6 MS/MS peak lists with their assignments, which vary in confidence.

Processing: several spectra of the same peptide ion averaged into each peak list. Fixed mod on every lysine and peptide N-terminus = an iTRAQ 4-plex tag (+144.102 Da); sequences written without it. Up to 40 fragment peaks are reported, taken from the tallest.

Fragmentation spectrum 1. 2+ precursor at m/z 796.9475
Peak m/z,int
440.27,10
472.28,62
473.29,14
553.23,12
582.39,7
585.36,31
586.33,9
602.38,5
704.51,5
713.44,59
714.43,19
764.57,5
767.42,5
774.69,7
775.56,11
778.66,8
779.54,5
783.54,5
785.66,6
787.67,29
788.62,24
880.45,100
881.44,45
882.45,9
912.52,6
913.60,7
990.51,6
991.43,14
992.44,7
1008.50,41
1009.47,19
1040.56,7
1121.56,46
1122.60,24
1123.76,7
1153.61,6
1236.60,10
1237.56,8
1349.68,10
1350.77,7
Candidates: {"VLDIQPTEIHQR": "99%"}
Assignments: 440.27 [y3+], 472.28 [b3+], 473.29 [b3+ 13C], 553.23 [y4+], 585.36 [b4+], 586.33 [b4+ 13C], 713.44 [b5+], 714.43 [b5+ 13C], 783.54 [y6+], 880.45 [y7+], 881.44 [y7+ 13C], 990.51 [y8-H2O+], 991.43 [y8-NH3+], 992.44 [y8-NH3+ 13C], 1008.50 [y8+], 1009.47 [y8+ 13C], 1040.56 [b8+], 1121.56 [y9+], 1122.60 [y9+ 13C], 1153.61 [b9+], 1236.60 [y10+], 1237.56 [y10+ 13C], 1349.68 [y11+], 1350.77 [y11+ 13C]

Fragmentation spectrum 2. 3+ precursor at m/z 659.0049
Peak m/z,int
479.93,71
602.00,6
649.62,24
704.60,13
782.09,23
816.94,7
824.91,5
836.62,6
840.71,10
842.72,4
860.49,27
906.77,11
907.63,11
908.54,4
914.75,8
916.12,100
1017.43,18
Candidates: {"LSDELAEDLFREHTR": "60%", "other": "40%"}
Assignments: 479.93 [y7++], 602.00 [y9++], 782.09 [b12++], 1017.43 [b8+]

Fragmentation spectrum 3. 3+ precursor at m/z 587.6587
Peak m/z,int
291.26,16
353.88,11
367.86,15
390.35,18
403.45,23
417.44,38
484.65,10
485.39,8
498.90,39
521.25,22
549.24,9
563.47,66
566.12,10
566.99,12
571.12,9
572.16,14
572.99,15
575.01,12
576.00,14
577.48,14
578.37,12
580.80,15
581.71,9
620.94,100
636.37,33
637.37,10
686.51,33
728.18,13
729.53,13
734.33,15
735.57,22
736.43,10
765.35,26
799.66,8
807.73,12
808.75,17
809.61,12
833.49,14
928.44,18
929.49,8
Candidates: {"KGPYVYEDMVK": "99%"}
Assignments: 291.26 [y1+], 367.86 [b4++], 390.35 [y2+], 417.44 [b5++ or b1+], 498.90 [b6++], 521.25 [y3+], 563.47 [b7++], 620.94 [b8++], 636.37 [y4+], 637.37 [y4+ 13C], 686.51 [b9++], 734.33 [b4+], 765.35 [y5+], 833.49 [b5+], 928.44 [y6+], 929.49 [y6+ 13C]

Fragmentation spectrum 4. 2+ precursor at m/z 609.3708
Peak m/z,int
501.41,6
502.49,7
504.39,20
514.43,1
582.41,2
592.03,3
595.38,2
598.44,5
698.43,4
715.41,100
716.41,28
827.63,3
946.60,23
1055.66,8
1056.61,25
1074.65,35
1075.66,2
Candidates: {"QVIDDIVK": "60%", "other": "40%"}
Assignments: 582.41 [b4-H2O+], 698.43 [b5-NH3+], 715.41 [b5+], 716.41 [b5+ 13C]

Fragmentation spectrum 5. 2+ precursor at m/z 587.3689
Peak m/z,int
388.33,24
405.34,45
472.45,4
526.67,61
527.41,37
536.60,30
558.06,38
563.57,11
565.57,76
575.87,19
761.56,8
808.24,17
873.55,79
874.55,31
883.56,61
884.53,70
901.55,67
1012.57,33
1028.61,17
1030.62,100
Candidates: {"RLQAGVNK": "90%"}
Assignments: 388.33 [y2-NH3+], 405.34 [y2+], 873.55 [y7+], 874.55 [y7+ 13C], 883.56 [b7+]

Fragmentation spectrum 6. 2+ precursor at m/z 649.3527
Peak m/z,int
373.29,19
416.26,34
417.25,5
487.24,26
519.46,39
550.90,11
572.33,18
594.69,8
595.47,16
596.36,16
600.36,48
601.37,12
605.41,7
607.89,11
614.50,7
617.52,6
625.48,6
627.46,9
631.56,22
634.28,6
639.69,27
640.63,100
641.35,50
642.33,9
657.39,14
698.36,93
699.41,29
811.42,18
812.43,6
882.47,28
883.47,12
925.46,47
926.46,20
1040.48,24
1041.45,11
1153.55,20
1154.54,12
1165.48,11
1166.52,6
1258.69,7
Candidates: {"LDNLGPQPGSR": "99%"}
Assignments: 373.29 [b2+], 416.26 [y4+], 417.25 [y4+ 13C], 487.24 [b3+], 572.33 [a4+], 600.36 [b4+], 601.37 [b4+ 13C], 640.63 [precursor-H2O++], 641.35 [y6+], 642.33 [y6+ 13C], 657.39 [b5+], 698.36 [y7+], 699.41 [y7+ 13C], 811.42 [y8+], 812.43 [y8+ 13C], 882.47 [b7+], 883.47 [b7+ 13C], 925.46 [y9+], 926.46 [y9+ 13C], 1040.48 [y10+], 1041.45 [y10+ 13C]

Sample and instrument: The sample originates from Arabidopsis thaliana. Spectra were acquired by CID fragmentation. Fragment masses are of low resolution, good to about 0.5 m/z.